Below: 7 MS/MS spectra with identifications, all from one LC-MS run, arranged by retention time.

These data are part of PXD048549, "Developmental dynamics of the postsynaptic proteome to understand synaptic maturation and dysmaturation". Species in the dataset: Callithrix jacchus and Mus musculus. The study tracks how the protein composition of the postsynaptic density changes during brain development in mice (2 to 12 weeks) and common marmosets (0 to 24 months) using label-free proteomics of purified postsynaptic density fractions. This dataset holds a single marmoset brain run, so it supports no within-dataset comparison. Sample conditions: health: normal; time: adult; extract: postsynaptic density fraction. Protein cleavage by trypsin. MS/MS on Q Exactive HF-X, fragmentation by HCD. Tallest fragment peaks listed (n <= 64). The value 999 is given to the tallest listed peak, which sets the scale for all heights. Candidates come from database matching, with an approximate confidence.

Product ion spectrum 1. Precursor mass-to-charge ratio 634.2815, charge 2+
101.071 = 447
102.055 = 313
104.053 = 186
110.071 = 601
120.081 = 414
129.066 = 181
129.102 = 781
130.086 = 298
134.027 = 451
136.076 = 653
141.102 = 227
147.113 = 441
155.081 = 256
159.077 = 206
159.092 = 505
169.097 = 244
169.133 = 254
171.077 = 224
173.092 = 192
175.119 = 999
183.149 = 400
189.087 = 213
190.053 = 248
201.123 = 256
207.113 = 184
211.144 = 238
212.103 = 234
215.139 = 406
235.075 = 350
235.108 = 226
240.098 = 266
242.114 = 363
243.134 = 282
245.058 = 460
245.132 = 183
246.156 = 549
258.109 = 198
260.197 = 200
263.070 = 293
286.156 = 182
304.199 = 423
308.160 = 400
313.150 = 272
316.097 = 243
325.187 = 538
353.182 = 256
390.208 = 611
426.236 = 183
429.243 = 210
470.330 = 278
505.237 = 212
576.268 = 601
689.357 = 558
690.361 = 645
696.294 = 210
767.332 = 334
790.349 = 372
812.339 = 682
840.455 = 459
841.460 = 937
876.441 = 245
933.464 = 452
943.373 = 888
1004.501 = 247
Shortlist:
  NPIMSQC[Carboxymethyl]FNR (90%)
Elemental formula: C52H82N16O17S2; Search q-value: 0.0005; Taxon: Callithrix jacchus
Fragment assignments:
101.071  immonium Q
104.053  immonium M
120.081  immonium F
175.119  y1
212.103  b2
308.160  b3-NH3
325.187  b3
812.339  y6
943.373  y7

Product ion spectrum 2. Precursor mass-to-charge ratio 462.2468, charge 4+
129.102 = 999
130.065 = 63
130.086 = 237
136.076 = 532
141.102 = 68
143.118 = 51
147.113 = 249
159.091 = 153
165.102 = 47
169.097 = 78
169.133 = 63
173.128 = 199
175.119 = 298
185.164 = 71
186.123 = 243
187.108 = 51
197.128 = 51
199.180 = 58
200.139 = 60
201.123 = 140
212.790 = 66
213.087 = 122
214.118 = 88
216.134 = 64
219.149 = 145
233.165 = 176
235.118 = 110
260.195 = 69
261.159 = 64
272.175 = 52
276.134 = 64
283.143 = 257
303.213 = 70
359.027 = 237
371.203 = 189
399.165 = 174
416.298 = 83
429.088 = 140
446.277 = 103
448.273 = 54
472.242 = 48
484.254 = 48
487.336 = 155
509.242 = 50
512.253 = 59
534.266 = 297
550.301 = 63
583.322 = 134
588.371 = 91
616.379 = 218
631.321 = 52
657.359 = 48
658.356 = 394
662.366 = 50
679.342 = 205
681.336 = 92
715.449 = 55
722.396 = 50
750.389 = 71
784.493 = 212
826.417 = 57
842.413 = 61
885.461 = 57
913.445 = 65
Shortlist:
  FYVRDPPNAKPDWLK (90%)
Elemental formula: C88H128N22O22; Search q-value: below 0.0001; Taxon: Callithrix jacchus
Fragment assignments:
129.102  y1-H2O
130.086  y1-NH3
136.076  immonium Y
147.113  y1
159.091  immonium W
260.195  y2
283.143  a2
371.203  int VRD
399.165  int PDW
446.277  y3
512.253  int PDWL
534.266  int YVRD
583.322  y10++
658.356  y5
681.336  b5

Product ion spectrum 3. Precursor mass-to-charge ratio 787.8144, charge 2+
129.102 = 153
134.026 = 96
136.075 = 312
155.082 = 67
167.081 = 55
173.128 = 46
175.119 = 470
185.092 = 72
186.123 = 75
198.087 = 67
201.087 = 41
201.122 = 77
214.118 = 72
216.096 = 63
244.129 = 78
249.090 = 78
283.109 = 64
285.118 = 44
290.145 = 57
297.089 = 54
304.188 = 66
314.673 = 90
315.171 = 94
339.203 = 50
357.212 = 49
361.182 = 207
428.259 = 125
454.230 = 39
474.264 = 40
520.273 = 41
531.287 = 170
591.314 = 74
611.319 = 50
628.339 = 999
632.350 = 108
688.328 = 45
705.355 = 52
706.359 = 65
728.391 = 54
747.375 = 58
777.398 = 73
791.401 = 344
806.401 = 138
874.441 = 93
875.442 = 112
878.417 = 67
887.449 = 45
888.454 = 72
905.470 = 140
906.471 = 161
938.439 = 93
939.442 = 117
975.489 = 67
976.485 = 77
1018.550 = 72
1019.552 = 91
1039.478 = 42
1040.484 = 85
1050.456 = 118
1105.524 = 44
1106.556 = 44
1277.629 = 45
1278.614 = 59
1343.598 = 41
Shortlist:
  EAC[Carboxymethyl]YGDMDGFPGVR (99%)
Elemental formula: C66H95N17O24S2; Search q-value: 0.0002; Taxon: Callithrix jacchus
Fragment assignments:
136.075  immonium Y
175.119  y1
201.087  b2
428.259  y4
632.350  y6
747.375  y7
878.417  y8
1050.456  y10

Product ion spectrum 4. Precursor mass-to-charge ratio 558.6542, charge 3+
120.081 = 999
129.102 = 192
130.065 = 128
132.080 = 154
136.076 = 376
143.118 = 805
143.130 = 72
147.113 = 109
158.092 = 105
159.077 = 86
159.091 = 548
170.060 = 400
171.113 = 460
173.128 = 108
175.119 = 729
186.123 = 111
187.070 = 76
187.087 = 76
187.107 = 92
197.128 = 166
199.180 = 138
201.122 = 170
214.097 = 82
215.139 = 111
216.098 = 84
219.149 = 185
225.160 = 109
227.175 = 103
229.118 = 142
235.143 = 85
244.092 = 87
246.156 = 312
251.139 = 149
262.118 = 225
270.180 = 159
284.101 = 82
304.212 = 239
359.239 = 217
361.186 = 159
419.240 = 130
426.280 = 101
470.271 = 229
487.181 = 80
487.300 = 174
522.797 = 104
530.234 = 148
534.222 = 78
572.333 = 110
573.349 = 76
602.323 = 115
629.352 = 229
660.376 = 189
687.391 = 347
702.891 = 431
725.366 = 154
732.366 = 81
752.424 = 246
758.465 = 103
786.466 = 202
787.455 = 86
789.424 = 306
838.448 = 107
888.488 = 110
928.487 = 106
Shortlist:
  GLVFNVVEIQPFRR (90%)
Elemental formula: C78H124N22O19; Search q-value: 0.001; Taxon: Callithrix jacchus
Fragment assignments:
120.081  immonium F
143.118  a2
158.092  y1-NH3
171.113  b2
175.119  y1
270.180  b3
361.186  int VFN
522.797  y8++
572.333  y9++
629.352  y10++
702.891  y11++
752.424  y12++
928.487  y7-NH3

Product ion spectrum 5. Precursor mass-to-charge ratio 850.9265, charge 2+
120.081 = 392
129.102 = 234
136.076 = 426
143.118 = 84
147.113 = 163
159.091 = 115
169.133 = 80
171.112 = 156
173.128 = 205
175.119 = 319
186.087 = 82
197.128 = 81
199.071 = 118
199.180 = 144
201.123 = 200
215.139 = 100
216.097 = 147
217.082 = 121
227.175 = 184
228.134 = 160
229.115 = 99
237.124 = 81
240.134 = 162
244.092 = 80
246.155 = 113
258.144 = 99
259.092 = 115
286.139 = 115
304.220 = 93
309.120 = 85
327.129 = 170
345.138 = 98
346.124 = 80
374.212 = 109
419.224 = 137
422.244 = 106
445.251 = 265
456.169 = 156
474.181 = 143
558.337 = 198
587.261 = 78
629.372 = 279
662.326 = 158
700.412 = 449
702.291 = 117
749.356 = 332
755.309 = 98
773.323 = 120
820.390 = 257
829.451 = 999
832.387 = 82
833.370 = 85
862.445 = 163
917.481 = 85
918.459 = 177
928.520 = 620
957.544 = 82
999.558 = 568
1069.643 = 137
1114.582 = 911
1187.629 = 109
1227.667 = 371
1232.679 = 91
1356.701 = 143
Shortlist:
  AGSEELDAVEAALAQAR (99%)
Elemental formula: C70H117N21O28; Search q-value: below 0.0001; Taxon: Callithrix jacchus
Fragment assignments:
143.118  int AV-CO
171.112  int AV
175.119  y1
199.071  int SE-H2O
201.123  int LD-CO
216.097  b3
217.082  int SE
229.115  int LD
246.155  y2
259.092  int EE
286.139  int DAV
327.129  b4-H2O
345.138  b4
346.124  int SEE
374.212  y3
445.251  y4
456.169  b5-H2O
474.181  b5
558.337  y5
587.261  b6
629.372  y6
700.412  y7
702.291  b7
755.309  b8-H2O
773.323  b8
829.451  y8
928.520  y9
999.558  y10
1114.582  y11
1227.667  y12
1356.701  y13

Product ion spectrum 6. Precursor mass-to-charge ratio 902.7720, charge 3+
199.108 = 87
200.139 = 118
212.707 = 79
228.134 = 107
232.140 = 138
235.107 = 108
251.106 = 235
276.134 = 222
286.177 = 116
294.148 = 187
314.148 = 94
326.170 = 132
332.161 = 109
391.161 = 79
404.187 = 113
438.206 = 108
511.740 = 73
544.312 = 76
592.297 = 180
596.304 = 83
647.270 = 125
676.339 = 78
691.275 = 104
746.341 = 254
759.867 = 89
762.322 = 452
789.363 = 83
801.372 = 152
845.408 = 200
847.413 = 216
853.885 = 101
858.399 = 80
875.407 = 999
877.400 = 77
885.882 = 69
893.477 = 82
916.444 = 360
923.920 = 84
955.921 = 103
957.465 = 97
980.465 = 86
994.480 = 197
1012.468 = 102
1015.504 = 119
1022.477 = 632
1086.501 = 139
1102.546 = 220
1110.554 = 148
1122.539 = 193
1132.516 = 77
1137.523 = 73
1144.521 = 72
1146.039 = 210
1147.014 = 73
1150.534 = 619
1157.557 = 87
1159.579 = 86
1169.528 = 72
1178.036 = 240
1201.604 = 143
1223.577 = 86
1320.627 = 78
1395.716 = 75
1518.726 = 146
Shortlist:
  DFPGAAGEISSYGPGVVSVAVVQDGDGR (90%)
Elemental formula: C117H180N32O42; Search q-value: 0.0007; Taxon: Callithrix jacchus
Fragment assignments:
232.140  y2
235.107  a2
251.106  y5-H2O++
286.177  int VVS
332.161  a3
404.187  y4
647.270  y6
746.341  y7
845.408  y8
858.399  b9
916.444  y9
1015.504  y10
1102.546  y11
1201.604  y12

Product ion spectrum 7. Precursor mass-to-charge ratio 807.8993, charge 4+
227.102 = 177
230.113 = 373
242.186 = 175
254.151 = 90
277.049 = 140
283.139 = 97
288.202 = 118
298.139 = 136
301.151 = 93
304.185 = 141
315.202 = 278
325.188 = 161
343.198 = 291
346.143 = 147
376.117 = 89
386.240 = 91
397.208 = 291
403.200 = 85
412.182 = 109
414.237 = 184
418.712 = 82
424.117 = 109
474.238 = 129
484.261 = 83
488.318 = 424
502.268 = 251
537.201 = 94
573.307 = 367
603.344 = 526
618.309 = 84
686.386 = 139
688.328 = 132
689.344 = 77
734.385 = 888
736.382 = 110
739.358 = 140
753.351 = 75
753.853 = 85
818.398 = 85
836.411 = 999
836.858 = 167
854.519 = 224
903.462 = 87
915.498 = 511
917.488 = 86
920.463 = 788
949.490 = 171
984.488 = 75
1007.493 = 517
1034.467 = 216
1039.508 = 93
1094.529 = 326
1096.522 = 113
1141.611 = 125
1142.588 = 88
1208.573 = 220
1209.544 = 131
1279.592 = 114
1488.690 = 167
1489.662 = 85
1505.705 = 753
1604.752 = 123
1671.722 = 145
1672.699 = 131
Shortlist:
  DC[Carboxymethyl]FIIYQGHHGDVGAPIADVILPGAAYTEK (90%)
Elemental formula: C146H218N36O45S; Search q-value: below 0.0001; Taxon: Callithrix jacchus
Fragment assignments:
277.049  b2
418.712  y8++
424.117  b3
537.201  b4
739.358  y7
818.398  y8-H2O
836.411  y8
949.490  y9
1034.467  b19++
1671.722  b15